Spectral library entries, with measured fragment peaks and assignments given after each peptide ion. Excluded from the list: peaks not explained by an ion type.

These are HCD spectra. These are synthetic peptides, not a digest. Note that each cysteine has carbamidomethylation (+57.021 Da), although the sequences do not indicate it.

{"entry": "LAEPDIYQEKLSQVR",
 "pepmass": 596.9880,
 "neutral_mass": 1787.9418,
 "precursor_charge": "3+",
 "peak_list": [[136.076,0.03,"imm Y"],[157.134,0.38,"a2+"],[173.092,0.03,"internal AE-CO"],[173.128,0.01,"internal LS-CO"],[175.119,0.06,"y1+"],[185.091,0.02,"internal PD-CO"],[185.128,0.50,"b2+"],[201.088,0.06,"internal AE"],[201.123,0.07,"internal LS"],[213.087,0.15,"internal PD"],[274.187,0.03,"y2+"],[286.176,0.02,"a3+"],[292.129,0.03,"internal YQ"],[314.171,0.07,"b3+"],[326.171,0.13,"internal PDI"],[365.734,0.01,"y6++"],[402.246,0.03,"y3+"],[421.172,0.02,"internal YQE"],[485.277,0.05,"y8-H2O++"],[485.772,0.06,"y8-NH3++"],[489.284,0.15,"y4+"],[492.600,0.14,"y12+++"],[494.283,0.04,"y8++"],[526.252,0.01,"b5+"],[567.305,0.02,"y9-NH3++"],[575.815,0.32,"y9++"],[602.363,0.17,"y5+"],[617.293,0.02,"internal PDIYQ"],[623.844,0.01,"y10-NH3++"],[632.356,0.23,"y10++"],[681.360,0.01,"y11-NH3++"],[689.870,0.16,"y11++"],[729.889,0.08,"y12-NH3++"],[738.396,1.00,"y12++"],[746.337,0.03,"internal PDIYQE"],[793.913,0.25,"y13-H2O++"],[802.919,0.10,"y13++"],[838.437,0.11,"y14++"],[859.501,0.15,"y7+"],[970.531,0.02,"y8-NH3+"],[987.556,0.16,"y8+"],[1133.597,0.01,"y9-NH3+"],[1150.622,0.14,"y9+"],[1263.707,0.02,"y10+"],[1378.737,0.01,"y11+"]]}
Match confidence: almost certain

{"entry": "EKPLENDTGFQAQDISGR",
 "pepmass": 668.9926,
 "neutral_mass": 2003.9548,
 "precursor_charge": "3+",
 "peak_list": [[120.081,1.00,"imm F"],[158.092,0.08,"y1-NH3+"],[172.108,0.05,"internal QA-CO"],[175.119,0.15,"y1+"],[177.102,0.13,"internal GF-CO"],[183.149,0.19,"internal PL-CO"],[200.103,0.10,"internal QA"],[201.123,0.05,"internal IS"],[205.097,0.05,"internal GF"],[211.144,0.15,"internal PL"],[215.114,0.06,"y2-NH3+"],[226.082,0.04,"internal EN-H2O"],[230.077,0.04,"internal ND"],[232.140,0.14,"y2+"],[240.134,0.37,"b2-H2O+"],[244.093,0.07,"internal EN"],[258.145,0.06,"b2+"],[276.134,0.08,"internal FQ"],[302.145,0.13,"y3-NH3+"],[315.131,0.10,"internal AQD"],[319.172,0.41,"y3+"],[329.170,0.10,"y6-H2O++"],[340.188,0.16,"internal PLE"],[428.717,0.12,"y8-H2O++"],[432.256,0.72,"y4+"],[450.272,0.05,"b4-H2O+"],[454.230,0.12,"internal PLEN"],[468.281,0.04,"b4+"],[530.261,0.04,"y5-NH3+"],[547.283,0.64,"y5+"],[569.256,0.21,"internal PLEND"],[579.314,0.05,"b5-H2O+"],[597.324,0.04,"b5+"],[657.333,0.07,"y6-H2O+"],[658.318,0.24,"y6-NH3+"],[675.342,0.55,"y6+"],[729.348,0.06,"y7-NH3+"],[746.379,0.93,"y7+"],[826.399,0.04,"b7+"],[856.424,0.07,"y8-H2O+"],[857.411,0.30,"y8-NH3+"],[874.435,0.24,"y8+"],[966.449,0.09,"b9-H2O+"],[967.441,0.06,"b9-NH3+"],[984.461,0.16,"b9+"],[1021.511,0.04,"y9+"],[1078.529,0.08,"y10+"],[1131.535,0.04,"b10+"]]}
Match confidence: almost certain

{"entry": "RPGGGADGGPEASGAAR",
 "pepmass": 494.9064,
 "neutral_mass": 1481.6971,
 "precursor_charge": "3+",
 "peak_list": [[127.087,0.02,"internal PG-CO"],[155.082,0.04,"internal PG"],[175.119,0.04,"y1+"],[199.108,0.06,"internal PE-CO"],[227.102,0.23,"internal PE"],[229.129,0.02,"y2-NH3+"],[231.127,0.01,"y5++"],[246.156,0.03,"y2+"],[254.160,0.03,"b2+"],[284.124,0.04,"internal GPE"],[298.140,0.05,"internal PEA"],[306.148,0.03,"b7++"],[317.193,0.03,"y3+"],[334.659,0.11,"b8++"],[354.165,0.04,"b9-H2O++"],[363.169,0.11,"b9++"],[370.688,0.24,"y8-H2O++"],[374.214,0.29,"y4+"],[379.693,0.51,"y8++"],[399.200,0.03,"y9-H2O++"],[402.691,0.04,"b10-H2O++"],[408.204,0.04,"y9++"],[411.696,0.14,"b10++"],[425.227,0.03,"b5+"],[443.233,0.02,"y5-H2O+"],[455.189,0.02,"internal PGGGAD"],[461.246,0.68,"y5+"],[467.212,0.07,"b11-H2O++"],[476.217,0.26,"b11++"],[488.905,0.05,"precursor-H2O+++"],[502.731,0.03,"b12-H2O++"],[511.736,0.08,"b12++"],[514.277,0.03,"y6-H2O+"],[532.284,0.60,"y6+"],[555.252,0.02,"b13++"],[611.289,0.13,"b7+"],[640.313,0.02,"a8+"],[643.317,0.13,"y7-H2O+"],[661.326,0.23,"y7+"],[668.311,0.17,"b8+"],[697.338,0.08,"a9+"],[707.321,0.15,"b9-H2O+"],[725.332,1.00,"b9+"],[740.368,0.03,"y8-H2O+"],[758.377,0.14,"y8+"],[815.402,0.01,"y9+"],[951.427,0.09,"b11+"],[1022.456,0.02,"b12+"]]}
Match confidence: almost certain

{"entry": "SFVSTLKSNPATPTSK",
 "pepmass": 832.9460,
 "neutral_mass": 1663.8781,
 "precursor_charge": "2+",
 "peak_list": [[129.102,0.05,"y1-H2O+"],[147.113,0.04,"y1+"],[207.112,0.08,"a2+"],[234.144,0.09,"y2+"],[235.107,0.26,"b2+"],[286.139,0.03,"internal PTS"],[317.177,0.03,"y3-H2O+"],[334.175,0.15,"b3+"],[335.192,0.04,"y3+"],[403.196,0.03,"b4-H2O+"],[414.235,0.09,"y4-H2O+"],[421.206,0.03,"b4+"],[432.245,1.00,"y4+"],[504.245,0.12,"b5-H2O+"],[533.294,0.10,"y5+"],[572.323,0.04,"y11++"],[617.331,0.15,"b12++"],[622.845,0.07,"y12++"],[635.334,0.08,"b6+"],[666.362,0.29,"y13++"],[683.373,0.05,"y7-H2O+"],[701.384,0.31,"y7+"],[715.897,0.31,"y14++"],[815.432,0.24,"y8+"],[823.943,0.66,"precursor-H2O++"],[850.467,0.07,"b8+"],[902.463,0.38,"y9+"],[946.505,0.06,"b9-H2O+"],[964.518,0.15,"b9+"],[1030.550,0.40,"y10+"],[1132.596,0.09,"b11+"],[1143.634,0.15,"y11+"],[1215.636,0.07,"b12-H2O+"],[1216.648,0.07,"b12-H2O+ isotope"],[1233.647,0.40,"b12+"],[1244.684,0.10,"y12+"],[1331.723,0.20,"y13+"],[1430.793,0.03,"y14+"],[1431.734,0.06,"b14+"]]}
Match confidence: almost certain

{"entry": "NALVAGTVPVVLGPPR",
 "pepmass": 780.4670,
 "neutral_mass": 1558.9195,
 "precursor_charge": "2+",
 "peak_list": [[158.092,0.11,"a2+"],[171.113,0.02,"internal VA"],[175.119,0.02,"y1+"],[185.129,0.02,"internal AL"],[185.165,0.04,"internal LV-CO"],[186.087,0.30,"b2+"],[197.129,0.03,"internal VP"],[213.160,0.04,"internal LV"],[271.176,0.19,"a3+"],[281.161,0.06,"b3-H2O+"],[282.144,0.06,"b3-NH3+"],[284.197,0.04,"internal ALV"],[296.197,0.02,"internal VPV"],[299.171,1.00,"b3+"],[329.182,0.02,"internal VAGT"],[352.199,0.05,"y3-NH3+"],[369.226,0.05,"y3+"],[381.213,0.03,"b4-NH3+"],[398.240,0.23,"b4+"],[409.219,0.03,"y4-NH3+"],[417.764,0.02,"y8++"],[426.246,0.12,"y4+"],[441.282,0.03,"a5+"],[469.278,0.06,"b5+"],[509.271,0.02,"b6-NH3+"],[526.295,0.02,"b6+"],[539.331,0.07,"y5+"],[609.335,0.08,"b7-H2O+"],[610.323,0.02,"b7-NH3+"],[627.347,0.03,"b7+"],[638.399,0.04,"y6+"],[708.403,0.04,"b8-H2O+"],[709.392,0.02,"b8-NH3+"],[817.488,0.03,"y8-NH3+"],[834.519,0.98,"y8+"],[933.586,0.20,"y9+"],[1034.635,0.17,"y10+"],[1073.647,0.05,"y11-H2O+"],[1091.657,0.68,"y11+"],[1144.685,0.10,"y12-H2O+"],[1162.694,0.95,"y12+"],[1243.744,0.04,"y13-H2O+"],[1261.763,0.40,"y13+"],[1374.848,0.03,"y14+"]]}
Match confidence: almost certain